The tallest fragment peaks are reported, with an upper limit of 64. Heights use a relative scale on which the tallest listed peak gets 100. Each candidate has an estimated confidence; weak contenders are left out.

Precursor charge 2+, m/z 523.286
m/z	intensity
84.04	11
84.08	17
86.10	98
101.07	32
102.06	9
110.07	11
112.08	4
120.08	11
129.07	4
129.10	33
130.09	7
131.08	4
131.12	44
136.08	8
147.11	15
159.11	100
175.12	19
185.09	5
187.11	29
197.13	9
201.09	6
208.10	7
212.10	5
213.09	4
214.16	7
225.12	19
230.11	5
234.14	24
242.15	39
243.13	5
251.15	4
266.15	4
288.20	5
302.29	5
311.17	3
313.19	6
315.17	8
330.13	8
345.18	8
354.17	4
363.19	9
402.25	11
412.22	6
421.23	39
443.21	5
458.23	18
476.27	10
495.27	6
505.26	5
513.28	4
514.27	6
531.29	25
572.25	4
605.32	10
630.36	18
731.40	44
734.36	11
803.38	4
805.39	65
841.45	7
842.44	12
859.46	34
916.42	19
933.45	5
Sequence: SVQTVENIR [99%]
Modified residues: none | Calculated monoisotopic mass: 1044.5564 Da | Share of listed intensity explained: 53% | Protein: FtsH protease (FTSH, D8LBE1) | Protein positions: 122-130 | Observed mass: 1044.557 Da | Order not fixed by the main ion series: S1-V2
Assignments:
immonium E-H2O 84.04
immonium L/I 86.10
immonium Q 101.07
immonium E 102.06
a2 159.11
y1 175.12
b2 187.11
internal-QT-H2O 212.10
internal-QT 230.11
y4++ 266.15
y2 288.20
b3 315.17
y3 402.25
y7-H2O++ 421.23
internal-QTVE 458.23
y4-H2O 513.28
y4-NH3 514.27
y4 531.29
y5 630.36
y6 731.40
y7-H2O 841.45
y7-NH3 842.44
y7 859.46
Looks chimeric with: LQAEELESK (2+, m/z 523.77): y1 147.11, y2 234.14, b2 242.15, b3 313.19, y3 363.19, y4 476.27, y5 605.32, y6 734.36, y7 805.39, y8 933.45

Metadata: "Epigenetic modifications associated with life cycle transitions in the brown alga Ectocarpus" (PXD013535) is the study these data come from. The biological source of the sample is Ectocarpus siliculosus. Conditions of this sample: strain: Ec32; material: histones from isolated nuclei; extract: acid-extracted histones, SDS-PAGE gel band, protease digest. enzyme=trypsin. Instrument: Q Exactive HF-X (fragmentation by HCD).